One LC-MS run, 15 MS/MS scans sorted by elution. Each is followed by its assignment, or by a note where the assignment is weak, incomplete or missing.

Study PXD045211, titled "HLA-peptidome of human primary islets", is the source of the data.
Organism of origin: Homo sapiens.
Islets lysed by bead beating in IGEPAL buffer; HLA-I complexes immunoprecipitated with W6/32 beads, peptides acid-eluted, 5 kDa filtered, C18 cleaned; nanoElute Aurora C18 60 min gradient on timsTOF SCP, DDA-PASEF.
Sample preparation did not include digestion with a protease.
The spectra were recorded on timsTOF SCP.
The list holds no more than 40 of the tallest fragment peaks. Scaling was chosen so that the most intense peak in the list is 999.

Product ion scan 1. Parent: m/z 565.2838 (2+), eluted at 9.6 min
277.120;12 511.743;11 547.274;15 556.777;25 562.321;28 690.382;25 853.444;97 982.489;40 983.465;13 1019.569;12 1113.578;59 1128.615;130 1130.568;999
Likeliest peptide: FEYQGKTEK
Assignment confidence: 99%
Next best: -
Precursor mass error: +7.0 ppm
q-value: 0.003
Annotated peaks: 277.120 b2, 562.321 y5, 690.382 y6, 853.444 y7, 982.489 y8

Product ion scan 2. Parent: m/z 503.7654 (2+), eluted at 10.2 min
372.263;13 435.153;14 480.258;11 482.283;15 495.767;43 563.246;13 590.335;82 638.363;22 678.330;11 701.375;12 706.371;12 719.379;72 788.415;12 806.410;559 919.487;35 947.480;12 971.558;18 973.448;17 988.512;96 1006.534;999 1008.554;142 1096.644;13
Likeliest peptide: SISESMKPK
Assignment confidence: 98%
Next best: -
Precursor mass error: -0.2 ppm
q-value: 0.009
Annotated peaks: 372.263 y3, 435.153 int(SESM), 590.335 y5, 719.379 y6, 806.410 y7, 919.487 y8, 1006.534 prec

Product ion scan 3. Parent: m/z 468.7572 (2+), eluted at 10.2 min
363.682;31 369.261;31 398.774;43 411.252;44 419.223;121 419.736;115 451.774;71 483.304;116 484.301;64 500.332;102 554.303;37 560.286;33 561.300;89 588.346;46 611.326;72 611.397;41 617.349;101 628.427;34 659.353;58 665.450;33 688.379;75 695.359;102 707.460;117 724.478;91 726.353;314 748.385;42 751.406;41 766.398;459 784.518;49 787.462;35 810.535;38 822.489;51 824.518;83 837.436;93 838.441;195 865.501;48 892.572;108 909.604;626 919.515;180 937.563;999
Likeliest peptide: VAASKAMKM
Assignment confidence: 95%
Next best: -
Precursor mass error: +7.0 ppm
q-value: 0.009
Annotated peaks: 419.223 y8++, 659.353 b7, 695.359 y6, 748.385 y7-H2O, 766.398 y7, 787.462 b8, 837.436 y8

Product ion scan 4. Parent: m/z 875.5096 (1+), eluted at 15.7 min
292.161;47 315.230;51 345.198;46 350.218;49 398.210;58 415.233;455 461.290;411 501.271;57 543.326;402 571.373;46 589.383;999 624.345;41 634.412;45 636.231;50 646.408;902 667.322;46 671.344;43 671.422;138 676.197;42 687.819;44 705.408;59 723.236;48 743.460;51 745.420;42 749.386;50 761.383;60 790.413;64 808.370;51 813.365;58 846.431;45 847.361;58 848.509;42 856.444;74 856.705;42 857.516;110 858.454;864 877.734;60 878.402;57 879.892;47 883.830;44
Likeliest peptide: FGKKKGPN
Assignment confidence: 95%
Next best: -
Precursor mass error: -0.2 ppm
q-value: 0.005
Annotated peaks: 398.210 y4-NH3, 415.233 y4, 461.290 b4, 543.326 y5, 571.373 b5-H2O, 589.383 b5, 646.408 b6, 671.422 y6, 743.460 b7

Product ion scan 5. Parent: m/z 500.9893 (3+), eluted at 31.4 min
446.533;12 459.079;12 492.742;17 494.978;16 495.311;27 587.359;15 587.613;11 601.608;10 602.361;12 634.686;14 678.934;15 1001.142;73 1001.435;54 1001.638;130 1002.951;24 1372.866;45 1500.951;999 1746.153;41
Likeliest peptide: unassigned

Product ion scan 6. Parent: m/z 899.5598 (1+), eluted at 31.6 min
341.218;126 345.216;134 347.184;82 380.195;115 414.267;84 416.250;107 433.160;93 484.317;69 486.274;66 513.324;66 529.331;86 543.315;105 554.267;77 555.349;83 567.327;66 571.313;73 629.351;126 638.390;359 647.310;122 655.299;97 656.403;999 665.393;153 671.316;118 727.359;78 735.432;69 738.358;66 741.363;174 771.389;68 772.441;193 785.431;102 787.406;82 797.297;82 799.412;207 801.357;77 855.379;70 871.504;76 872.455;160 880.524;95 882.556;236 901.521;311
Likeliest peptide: LEKIATPK
Assignment confidence: 95%
Next best: -
Precursor mass error: +4.2 ppm
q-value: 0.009
Annotated peaks: 345.216 y3, 414.267 int(KIAT), 416.250 y4, 484.317 b4, 529.331 y5, 555.349 b5, 638.390 b6-H2O, 656.403 b6, 735.432 b7-H2O, 882.556 prec-NH3

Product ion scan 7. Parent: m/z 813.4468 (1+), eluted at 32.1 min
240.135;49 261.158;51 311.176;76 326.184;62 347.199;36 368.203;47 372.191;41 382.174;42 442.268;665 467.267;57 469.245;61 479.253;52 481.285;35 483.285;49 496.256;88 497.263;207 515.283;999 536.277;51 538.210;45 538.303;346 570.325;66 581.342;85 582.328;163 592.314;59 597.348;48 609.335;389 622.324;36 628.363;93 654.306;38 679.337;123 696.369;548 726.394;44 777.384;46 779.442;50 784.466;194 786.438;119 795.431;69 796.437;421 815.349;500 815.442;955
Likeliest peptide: GQIPAAASV
Assignment confidence: 95%
Next best: -
Precursor mass error: +0.4 ppm
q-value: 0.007
Annotated peaks: 240.135 int(PAA), 311.176 int(PAAA), 347.199 y4, 467.267 b5, 497.263 y6-H2O, 515.283 y6, 538.303 b6, 581.342 a7, 592.314 b7-NH3, 609.335 b7, 628.363 y7, 679.337 b8-NH3, 696.369 b8, 795.431 prec-H2O, 796.437 prec-NH3

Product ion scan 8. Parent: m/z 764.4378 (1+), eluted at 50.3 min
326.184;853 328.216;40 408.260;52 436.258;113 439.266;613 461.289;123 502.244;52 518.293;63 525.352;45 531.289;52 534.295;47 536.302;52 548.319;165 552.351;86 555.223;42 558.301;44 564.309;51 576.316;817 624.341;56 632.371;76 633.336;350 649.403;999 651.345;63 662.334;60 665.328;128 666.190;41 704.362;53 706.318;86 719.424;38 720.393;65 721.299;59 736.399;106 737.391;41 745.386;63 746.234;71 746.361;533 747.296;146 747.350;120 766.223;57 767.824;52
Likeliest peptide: DPIIHGL
Assignment confidence: 90%
Next best: -
Precursor mass error: +10.1 ppm
Annotated peaks: 461.289 int(PIIH), 548.319 a5, 552.351 y5, 558.301 b5-H2O, 576.316 b5, 633.336 b6, 649.403 y6

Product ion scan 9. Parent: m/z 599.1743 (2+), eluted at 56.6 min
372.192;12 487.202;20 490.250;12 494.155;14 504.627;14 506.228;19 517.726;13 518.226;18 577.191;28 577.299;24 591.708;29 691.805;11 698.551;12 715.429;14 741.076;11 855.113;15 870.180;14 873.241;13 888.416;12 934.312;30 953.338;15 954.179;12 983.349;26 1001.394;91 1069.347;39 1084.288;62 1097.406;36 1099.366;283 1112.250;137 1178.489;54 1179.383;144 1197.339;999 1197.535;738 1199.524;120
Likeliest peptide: unassigned

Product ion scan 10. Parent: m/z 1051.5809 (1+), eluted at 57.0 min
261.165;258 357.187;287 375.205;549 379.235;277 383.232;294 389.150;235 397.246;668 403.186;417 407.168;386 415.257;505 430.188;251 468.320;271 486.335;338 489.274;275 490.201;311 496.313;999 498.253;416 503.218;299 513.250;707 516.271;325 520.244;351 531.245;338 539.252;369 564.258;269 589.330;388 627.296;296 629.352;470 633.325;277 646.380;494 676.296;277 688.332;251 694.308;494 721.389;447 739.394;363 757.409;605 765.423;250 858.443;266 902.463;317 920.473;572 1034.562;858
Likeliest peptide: ILTSVDQYL
Assignment confidence: 90%
Next best: -
Precursor mass error: +13.2 ppm
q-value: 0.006
Annotated peaks: 397.246 b4-H2O, 403.186 int(TSVD), 415.257 b4, 430.188 int(SVDQ), 496.313 b5-H2O, 520.244 y4-H2O, 629.352 b6, 739.394 b7-H2O, 757.409 b7, 902.463 b8-H2O, 920.473 b8, 1034.562 prec-NH3

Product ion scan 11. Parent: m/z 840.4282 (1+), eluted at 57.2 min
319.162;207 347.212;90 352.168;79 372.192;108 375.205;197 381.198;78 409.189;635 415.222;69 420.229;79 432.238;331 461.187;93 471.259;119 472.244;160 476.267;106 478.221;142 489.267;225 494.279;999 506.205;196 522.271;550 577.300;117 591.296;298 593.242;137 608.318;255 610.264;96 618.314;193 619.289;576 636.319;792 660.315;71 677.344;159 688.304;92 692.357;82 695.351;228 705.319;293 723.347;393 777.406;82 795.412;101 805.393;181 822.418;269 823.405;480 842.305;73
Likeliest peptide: FGFGINSV
Assignment confidence: 95%
Next best: -
Precursor mass error: +3.8 ppm
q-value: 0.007
Annotated peaks: 319.162 y3, 352.168 b3, 372.192 int(GINS), 375.205 int(GFGI), 381.198 a4, 409.189 b4, 415.222 y4-NH3, 471.259 y5-H2O, 472.244 y5-NH3, 489.267 y5, 494.279 a5, 522.271 b5, 608.318 a6, 618.314 b6-H2O, 619.289 b6-NH3, 636.319 b6, 695.351 a7, 723.347 b7, 822.418 prec-H2O, 823.405 prec-NH3

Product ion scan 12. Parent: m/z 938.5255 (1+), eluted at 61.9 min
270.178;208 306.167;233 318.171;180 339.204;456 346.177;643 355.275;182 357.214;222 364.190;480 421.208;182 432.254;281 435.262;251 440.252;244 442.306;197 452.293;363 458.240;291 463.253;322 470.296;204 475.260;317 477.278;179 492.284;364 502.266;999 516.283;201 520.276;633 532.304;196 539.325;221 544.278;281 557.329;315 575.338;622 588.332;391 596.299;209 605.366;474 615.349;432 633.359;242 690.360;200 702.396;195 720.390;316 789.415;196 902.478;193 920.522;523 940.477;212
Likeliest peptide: YSIVGLSSL
Assignment confidence: 95%
Next best: -
Precursor mass error: +6.6 ppm
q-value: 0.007
Annotated peaks: 270.178 int(IVG), 306.167 y3, 357.214 int(SIVG), 364.190 b3, 435.262 a4, 463.253 b4, 492.284 a5, 502.266 b5-H2O, 520.276 b5, 557.329 y6-H2O, 575.338 y6, 605.366 a6, 615.349 b6-H2O, 633.359 b6, 720.390 b7, 789.415 b8-H2O

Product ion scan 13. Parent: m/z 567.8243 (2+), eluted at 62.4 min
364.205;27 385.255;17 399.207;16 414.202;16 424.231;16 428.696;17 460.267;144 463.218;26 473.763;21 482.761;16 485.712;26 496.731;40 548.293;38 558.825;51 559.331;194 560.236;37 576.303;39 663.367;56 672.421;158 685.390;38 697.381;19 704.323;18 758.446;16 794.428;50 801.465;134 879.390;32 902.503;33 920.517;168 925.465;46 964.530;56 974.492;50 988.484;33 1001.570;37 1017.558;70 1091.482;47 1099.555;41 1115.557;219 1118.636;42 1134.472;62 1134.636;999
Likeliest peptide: GLYELVWRV
Assignment confidence: 98%
Next best: -
Precursor mass error: +9.4 ppm
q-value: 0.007
Annotated peaks: 460.267 y3, 463.218 b4, 473.763 y7-H2O++, 482.761 y7++, 558.825 prec-H2O++, 559.331 y4, 576.303 b5, 672.421 y5, 801.465 y6, 964.530 y7, 1017.558 b8, 1134.636 prec

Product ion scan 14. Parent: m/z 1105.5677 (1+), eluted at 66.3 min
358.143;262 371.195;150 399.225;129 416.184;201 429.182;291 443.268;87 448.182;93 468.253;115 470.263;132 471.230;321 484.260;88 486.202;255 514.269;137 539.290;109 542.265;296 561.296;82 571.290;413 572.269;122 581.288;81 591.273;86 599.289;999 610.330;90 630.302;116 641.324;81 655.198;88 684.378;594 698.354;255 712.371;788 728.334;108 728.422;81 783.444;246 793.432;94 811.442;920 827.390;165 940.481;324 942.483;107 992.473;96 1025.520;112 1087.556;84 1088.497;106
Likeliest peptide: LPMEAGLVEF
Assignment confidence: 98%
Next best: -
Precursor mass error: +7.1 ppm
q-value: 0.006
Annotated peaks: 358.143 int(PME), 371.195 int(EAGL), 399.225 int(GLVE), 429.182 int(PMEA), 471.230 b4, 486.202 int(PMEAG), 514.269 a5, 542.265 b5, 571.290 a6, 581.288 b6-H2O, 599.289 b6, 684.378 a7, 712.371 b7, 783.444 a8, 793.432 b8-H2O, 811.442 b8, 940.481 b9, 992.473 y9, 1087.556 prec-H2O

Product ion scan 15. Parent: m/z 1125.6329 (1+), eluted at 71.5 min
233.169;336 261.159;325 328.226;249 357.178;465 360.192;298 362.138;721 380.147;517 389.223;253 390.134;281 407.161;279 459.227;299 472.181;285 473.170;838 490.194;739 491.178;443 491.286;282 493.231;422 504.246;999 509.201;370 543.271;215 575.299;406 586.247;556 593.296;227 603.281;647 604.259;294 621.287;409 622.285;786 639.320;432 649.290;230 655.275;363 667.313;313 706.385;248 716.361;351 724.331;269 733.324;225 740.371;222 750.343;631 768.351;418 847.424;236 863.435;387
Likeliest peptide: FLQDYTLLI
Assignment confidence: 95%
Next best: -
Precursor mass error: +12.3 ppm
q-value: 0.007
Annotated peaks: 233.169 a2, 261.159 b2, 328.226 int(TLL), 357.178 int(LQD), 362.138 int(DYT-H2O), 380.147 int(DYT), 389.223 b3, 407.161 int(QDY), 491.286 int(YTLL), 493.231 int(DYTL), 504.246 b4, 639.320 a5, 649.290 b5-H2O, 667.313 b5, 740.371 a6, 750.343 b6-H2O, 768.351 b6, 863.435 b7-H2O